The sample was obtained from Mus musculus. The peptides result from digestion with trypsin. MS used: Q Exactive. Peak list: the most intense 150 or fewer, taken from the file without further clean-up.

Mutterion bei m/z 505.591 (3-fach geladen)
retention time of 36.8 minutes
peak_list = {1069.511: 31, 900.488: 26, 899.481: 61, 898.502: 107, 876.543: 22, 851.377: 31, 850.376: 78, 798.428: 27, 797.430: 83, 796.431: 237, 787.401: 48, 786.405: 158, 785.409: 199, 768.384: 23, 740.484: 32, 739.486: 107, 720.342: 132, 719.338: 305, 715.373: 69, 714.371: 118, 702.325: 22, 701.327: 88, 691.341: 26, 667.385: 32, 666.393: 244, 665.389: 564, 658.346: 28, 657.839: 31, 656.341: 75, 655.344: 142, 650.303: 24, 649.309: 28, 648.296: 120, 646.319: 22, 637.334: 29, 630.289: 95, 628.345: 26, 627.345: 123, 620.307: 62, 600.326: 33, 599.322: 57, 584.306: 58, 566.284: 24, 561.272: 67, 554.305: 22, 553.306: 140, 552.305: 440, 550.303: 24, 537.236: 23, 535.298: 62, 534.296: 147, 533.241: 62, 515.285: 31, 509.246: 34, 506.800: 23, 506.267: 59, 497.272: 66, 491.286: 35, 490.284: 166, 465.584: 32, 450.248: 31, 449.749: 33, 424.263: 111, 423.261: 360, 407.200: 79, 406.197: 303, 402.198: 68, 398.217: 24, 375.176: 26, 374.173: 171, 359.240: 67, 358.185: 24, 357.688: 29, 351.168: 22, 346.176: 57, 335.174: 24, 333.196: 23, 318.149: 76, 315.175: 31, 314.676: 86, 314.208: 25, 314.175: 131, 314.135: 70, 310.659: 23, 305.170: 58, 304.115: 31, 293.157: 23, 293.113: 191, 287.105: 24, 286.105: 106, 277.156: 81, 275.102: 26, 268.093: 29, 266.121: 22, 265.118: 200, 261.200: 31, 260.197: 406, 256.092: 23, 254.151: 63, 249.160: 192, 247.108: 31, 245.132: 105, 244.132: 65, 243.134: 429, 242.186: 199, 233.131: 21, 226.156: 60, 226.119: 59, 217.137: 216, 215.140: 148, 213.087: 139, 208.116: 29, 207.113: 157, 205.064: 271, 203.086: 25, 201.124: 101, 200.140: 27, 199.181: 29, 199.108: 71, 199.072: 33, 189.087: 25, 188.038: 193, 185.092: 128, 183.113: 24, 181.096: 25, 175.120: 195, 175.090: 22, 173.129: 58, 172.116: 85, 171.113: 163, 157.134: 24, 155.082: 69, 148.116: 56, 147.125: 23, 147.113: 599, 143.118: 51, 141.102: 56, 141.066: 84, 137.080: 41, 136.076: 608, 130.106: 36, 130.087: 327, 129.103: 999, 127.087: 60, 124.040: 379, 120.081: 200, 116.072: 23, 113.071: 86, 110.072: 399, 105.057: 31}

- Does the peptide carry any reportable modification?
  Yes. On the peptide: oxidation on M2.

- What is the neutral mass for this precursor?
  Neutral mass: 1513.751 Da; formula: (m/z − 1.00728) × 3.

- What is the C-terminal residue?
  The residue is lysine (K).

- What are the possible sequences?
  GM(ox)LKDSAMLEYLK
How sure: 0.99

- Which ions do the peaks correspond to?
  129.103 -> y1-H2O+, 130.087 -> y1-NH3+, 130.106 -> y1-H2O+ 13C, 136.076 -> immonium Y, 137.080 -> immonium Y 13C, 141.066 -> b2-CH4SO+, 147.113 -> y1+, 148.116 -> y1+ 13C, 205.064 -> b2+, 242.186 -> y2-H2O+, 254.151 -> b3-CH4SO+, 260.197 -> y2+, 261.200 -> y2+ 13C, 318.149 -> b3+, 333.196 -> y5++, 351.168 -> b7-H2O++, 374.173 -> int MLE, 375.176 -> int MLE 13C, 402.198 -> int KDSA, 406.197 -> int LEY, 407.200 -> int LEY 13C, 423.261 -> y3+, 424.263 -> y3+ 13C, 497.272 -> b5-CH4SO+, 534.296 -> y4-H2O+, 535.298 -> y4-H2O+ 13C, 537.236 -> int MLEY, 552.305 -> y4+, 553.306 -> y4+ 13C, 554.305 -> y4+ 13C2, 561.272 -> b5+, 584.306 -> b6-CH4SO+, 599.322 -> y10++, 620.307 -> a6+, 630.289 -> b6-H2O+, 648.296 -> b6+, 655.344 -> b7-CH4SO+, 656.341 -> b7-CH4SO+ 13C, 665.389 -> y5+, 666.393 -> y5+ 13C, 691.341 -> a7+, 701.327 -> b7-H2O+, 702.325 -> b7-H2O+ 13C, 719.338 -> b7+, 720.342 -> b7+ 13C, 796.431 -> y6+, 797.430 -> y6+ 13C, 798.428 -> y6+ 13C2, 850.376 -> b8+, 851.377 -> b8+ 13C, 1069.511 -> y9+

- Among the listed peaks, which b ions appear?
  b2, b3, b5, b6, b7 and b8.

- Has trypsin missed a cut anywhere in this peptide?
  1, after K4.

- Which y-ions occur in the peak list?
  y1, y2, y3, y4, y5, y6, y9 and y10.